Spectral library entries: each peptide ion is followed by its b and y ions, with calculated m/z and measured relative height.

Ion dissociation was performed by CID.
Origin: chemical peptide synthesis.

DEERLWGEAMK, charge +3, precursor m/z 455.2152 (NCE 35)
(721.334,7.0) [y6]
(643.305,8.0) [b5]
(624.806,2.0) [y10(2+)]
(609.266,3.0) [b10(2+)]
(560.284,100.0) [y9(2+)]
(543.746,2.0) [b9(2+)]
(535.254,38.0) [y5]
(530.221,4.0) [b4]
(508.228,2.0) [b8(2+)]
(495.763,7.0) [y8(2+)]
(478.233,3.0) [y4]
(443.706,12.0) [b7(2+)]
(417.713,11.0) [y7(2+)]
(415.196,13.0) [b6(2+)]
(374.119,2.0) [b3]
(361.171,6.0) [y6(2+)]
(349.190,4.0) [y3]
(322.156,5.0) [b5(2+)]
(268.131,2.0) [y5(2+)]
(265.614,1.0) [b4(2+)]
(245.077,12.0) [b2]
(175.099,2.0) [y3(2+)]

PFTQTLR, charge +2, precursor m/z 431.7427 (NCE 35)
(765.425,21.0) [y6]
(688.366,2.0) [b6]
(618.357,100.0) [y5]
(517.309,11.0) [y4]
(474.235,3.0) [b4]
(389.251,8.0) [y3]
(383.216,2.0) [y6(2+)]
(346.176,7.0) [b3]
(288.203,3.0) [y2]
(245.128,27.0) [b2]
(175.119,5.0) [y1]

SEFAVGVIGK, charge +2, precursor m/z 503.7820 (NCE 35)
(860.451,2.0) [b9]
(803.430,13.0) [b8]
(790.482,100.0) [y8]
(690.346,9.0) [b7]
(643.414,30.0) [y7]
(591.277,3.0) [b6]
(572.377,27.0) [y6]
(534.256,21.0) [b5]
(473.308,45.0) [y5]
(435.187,18.0) [b4]
(416.287,5.0) [y4]
(395.745,14.0) [y8(2+)]
(364.150,15.0) [b3]
(317.218,12.0) [y3]
(217.082,33.0) [b2]
(204.134,7.0) [y2]

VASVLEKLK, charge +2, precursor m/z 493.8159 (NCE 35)
(887.556,11.0) [y8]
(840.519,20.0) [b8]
(816.519,95.0) [y7]
(729.487,22.0) [y6]
(727.435,4.0) [b7]
(630.419,72.0) [y5]
(599.340,6.0) [b6]
(517.334,25.0) [y4]
(470.297,5.0) [b5]
(444.282,63.0) [y8(2+)]
(408.763,100.0) [y7(2+)]
(388.292,18.0) [y3]
(365.247,2.0) [y6(2+)]
(357.213,4.0) [b4]
(315.713,2.0) [y5(2+)]
(260.197,6.0) [y2]
(259.171,2.0) [y4(2+)]
(258.145,10.0) [b3]
(171.113,17.0) [b2]
(147.113,3.0) [y1]

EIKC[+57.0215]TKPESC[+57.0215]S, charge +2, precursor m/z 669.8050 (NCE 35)
(986.498,7.1) [b8]
(968.381,42.8) [y8]
(808.351,7.1) [y7]
(760.402,21.4) [b6]
(707.303,35.7) [y6]
(617.284,14.3) [b10(2+)]
(605.284,92.9) [y10(2+)]
(579.208,100.0) [y5]
(548.742,85.7) [y9(2+)]
(531.260,14.3) [b4]
(353.113,28.6) [y3]
(266.081,14.3) [y2]

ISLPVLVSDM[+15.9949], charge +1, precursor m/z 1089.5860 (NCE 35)
(976.502,5.0) [y9]
(924.540,33.0) [b9]
(889.470,37.0) [y8]
(809.513,3.0) [b8]
(776.386,100.0) [y7]
(722.481,26.0) [b7]
(679.333,1.0) [y6]
(623.413,8.0) [b6]
(580.265,32.0) [y5]
(510.329,4.0) [b5]
(467.181,7.0) [y4]
(368.112,6.0) [y3]

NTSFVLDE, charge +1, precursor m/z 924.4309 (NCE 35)
(810.388,6.0) [y7]
(777.378,100.0) [b7]
(709.340,21.0) [y6]
(662.351,60.0) [b6]
(622.308,12.0) [y5]
(549.267,65.0) [b5]
(475.240,23.0) [y4]
(450.198,9.0) [b4]
(376.171,4.0) [y3]

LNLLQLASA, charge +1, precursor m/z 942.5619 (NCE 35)
(853.514,70.0) [b8]
(829.478,3.3) [y8]
(766.482,100.0) [b7]
(715.435,5.6) [y7]
(695.445,38.9) [b6]
(602.351,3.3) [y6]
(582.361,18.9) [b5]
(489.267,8.9) [y5]
(454.302,6.7) [b4]
(341.218,3.3) [b3]

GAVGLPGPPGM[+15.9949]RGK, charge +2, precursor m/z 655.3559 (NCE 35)
(1181.646,2.0) [y12]
(1163.599,3.0) [b13]
(1082.578,4.0) [y11]
(1025.556,1.0) [y10]
(950.476,1.0) [b11]
(912.472,100.0) [y9]
(815.419,5.0) [y8]
(758.398,10.0) [y7]
(661.345,2.0) [y6]
(626.845,5.0) [y13(2+)]
(591.327,11.0) [y12(2+)]
(582.303,3.0) [b13(2+)]
(564.292,3.0) [y5]
(552.314,5.0) [b7]
(541.792,12.0) [y11(2+)]
(513.282,6.0) [y10(2+)]
(495.293,2.0) [b6]
(456.740,46.0) [y9(2+)]
(408.213,3.0) [y8(2+)]
(398.240,14.0) [b5]
(379.703,9.0) [y7(2+)]
(360.235,1.0) [y3]
(285.156,7.0) [b4]
(228.134,2.0) [b3]

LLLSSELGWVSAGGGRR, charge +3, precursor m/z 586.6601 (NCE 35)
(822.944,4.0) [y16(2+)]
(766.402,100.0) [y15(2+)]
(709.860,26.0) [y14(2+)]
(666.344,8.0) [y13(2+)]
(622.828,3.0) [y12(2+)]
(558.307,2.0) [y11(2+)]
(502.284,3.0) [y5]
(340.259,2.0) [b3]
(227.175,7.0) [b2]

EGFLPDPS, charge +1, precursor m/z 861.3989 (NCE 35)
(756.356,6.0) [b7]
(732.356,2.0) [y7]
(675.335,4.0) [y6]
(659.304,51.0) [b6]
(544.277,4.0) [b5]
(528.266,13.0) [y5]
(447.224,13.0) [b4]
(415.182,100.0) [y4]
(334.140,7.0) [b3]
(318.130,1.0) [y3]